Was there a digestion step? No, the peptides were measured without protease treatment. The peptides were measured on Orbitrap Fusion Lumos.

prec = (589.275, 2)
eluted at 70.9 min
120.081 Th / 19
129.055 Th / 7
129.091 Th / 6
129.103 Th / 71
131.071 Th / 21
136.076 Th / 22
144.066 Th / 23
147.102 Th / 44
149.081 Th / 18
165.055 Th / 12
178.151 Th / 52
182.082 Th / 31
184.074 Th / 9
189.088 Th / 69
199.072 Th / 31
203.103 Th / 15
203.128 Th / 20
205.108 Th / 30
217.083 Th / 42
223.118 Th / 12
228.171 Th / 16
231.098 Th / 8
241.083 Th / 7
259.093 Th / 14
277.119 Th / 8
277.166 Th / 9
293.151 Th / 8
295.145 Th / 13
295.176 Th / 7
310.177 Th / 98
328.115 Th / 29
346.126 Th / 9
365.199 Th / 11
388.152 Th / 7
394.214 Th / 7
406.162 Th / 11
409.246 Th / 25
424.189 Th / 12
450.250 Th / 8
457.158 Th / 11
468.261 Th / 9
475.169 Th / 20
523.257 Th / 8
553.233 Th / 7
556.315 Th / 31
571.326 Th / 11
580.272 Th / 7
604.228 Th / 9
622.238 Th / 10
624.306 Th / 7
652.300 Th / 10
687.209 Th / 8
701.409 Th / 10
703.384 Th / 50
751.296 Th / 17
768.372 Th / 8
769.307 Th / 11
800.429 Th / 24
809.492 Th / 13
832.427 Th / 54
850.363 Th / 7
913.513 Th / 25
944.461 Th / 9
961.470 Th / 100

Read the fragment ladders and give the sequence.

Precursor m/z = 589.275, charge = 2+, neutral mass = 1176.535 Da.

y series, read from the C-terminus, starting from water plus a proton (19.018):
y1 182.082: +163.064 = Y
y2 310.177: +128.095 = K
y3 409.246: +99.069 = V
y4 556.315: +147.069 = F
y5 703.384: +147.069 = F
y6 832.427: +129.043 = E
y7 961.470: +129.043 = E
Interval from the last y ion to the full peptide (MH+): 216.07 = maybe D + T, or E + S; order not shown

Starting from a proton (1.007), the b series reads from the N-terminus:
b2 217.083: +216.076 = maybe C + L/I, or D + T, or E + S; order not shown
b3 346.126: +129.043 = E
b4 475.169: +129.043 = E
b5 622.238: +147.069 = F
b6 769.307: +147.069 = F
Last b -> MH+ - H2O (whole peptide): 390.23 = an open gap

Combined: <216.076>EEFFVKY. These steps give only the mass of each gap.

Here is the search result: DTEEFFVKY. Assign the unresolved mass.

216.076: DT, 216.075 by calculation
Peptide mass: 1176.534 Da (calculated).

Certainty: 99%
Peak assignments:
120.08	Imm-F
136.08	Imm-Y
182.08	y1
189.09	a2
199.07	b2-H2O
203.10	int TE-CO
217.08	b2
228.17	int VK
231.10	int TE
241.08	int EE-H2O
259.09	int EE
277.12	int EF
293.15	y2-NH3
295.15	int FF
310.18	y2
328.12	b3-H2O
346.13	b3
388.15	int EEF-H2O
394.21	int FFV
406.16	int EEF
409.25	y3
424.19	int EFF
457.16	b4-H2O
475.17	b4
523.26	int EFFV
553.23	int EEFF
556.32	y4
580.27	precursor-H2O^2+
604.23	b5-H2O
622.24	b5
703.38	y5
751.30	b6-H2O
769.31	b6
832.43	y6
850.36	b7-H2O
961.47	y7